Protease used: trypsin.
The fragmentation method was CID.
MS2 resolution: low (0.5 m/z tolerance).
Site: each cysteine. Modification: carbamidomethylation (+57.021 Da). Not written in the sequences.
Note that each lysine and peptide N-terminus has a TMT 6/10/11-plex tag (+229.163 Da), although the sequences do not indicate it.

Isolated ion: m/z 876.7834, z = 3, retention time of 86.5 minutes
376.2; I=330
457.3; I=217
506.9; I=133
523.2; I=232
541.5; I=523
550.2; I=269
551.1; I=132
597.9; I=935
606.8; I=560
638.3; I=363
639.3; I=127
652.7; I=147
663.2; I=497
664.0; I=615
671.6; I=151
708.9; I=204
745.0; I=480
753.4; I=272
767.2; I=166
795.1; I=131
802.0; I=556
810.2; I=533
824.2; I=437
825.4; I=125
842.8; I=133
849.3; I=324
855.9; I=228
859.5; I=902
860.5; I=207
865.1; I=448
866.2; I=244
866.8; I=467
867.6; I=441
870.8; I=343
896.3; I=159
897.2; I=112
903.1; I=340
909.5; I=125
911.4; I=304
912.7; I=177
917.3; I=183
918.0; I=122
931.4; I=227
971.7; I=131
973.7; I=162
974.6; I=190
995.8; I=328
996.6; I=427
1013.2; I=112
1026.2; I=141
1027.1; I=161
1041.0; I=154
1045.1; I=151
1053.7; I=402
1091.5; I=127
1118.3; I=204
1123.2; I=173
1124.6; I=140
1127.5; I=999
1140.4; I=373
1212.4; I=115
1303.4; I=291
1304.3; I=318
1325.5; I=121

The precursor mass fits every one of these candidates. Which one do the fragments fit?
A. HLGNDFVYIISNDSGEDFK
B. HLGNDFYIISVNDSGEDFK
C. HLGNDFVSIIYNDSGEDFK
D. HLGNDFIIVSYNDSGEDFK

Option C. Matched fragment ions of the b and y series: 18 for A, 18 for B, 26 for C and 21 for D.

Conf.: almost certain
Peak annotations: y1 = 376.2, b6^2 = 457.3, b7^2 = 506.9, y2 = 523.2, b8^2 = 550.2, b9-H2O^2 = 597.9, b9^2 = 606.8, y3 = 638.3, y3+i = 639.3, y9^2 = 652.7, b10^2 = 663.2, y10^2 = 708.9, b11^2 = 745.0, y4 = 767.2, b12^2 = 802.0, y5 = 824.2, y5+i = 825.4, b13^2 = 859.5, precursor-H2O^3 = 870.8, b6-NH3 = 896.3, b6-NH3+i = 897.2, b14^2 = 903.1, y6 = 911.4, b15^2 = 931.4, b16^2 = 995.8, b17^2 = 1053.7, b18^2 = 1127.5, y8 = 1140.4, b9 = 1212.4, y9 = 1303.4, b10 = 1325.5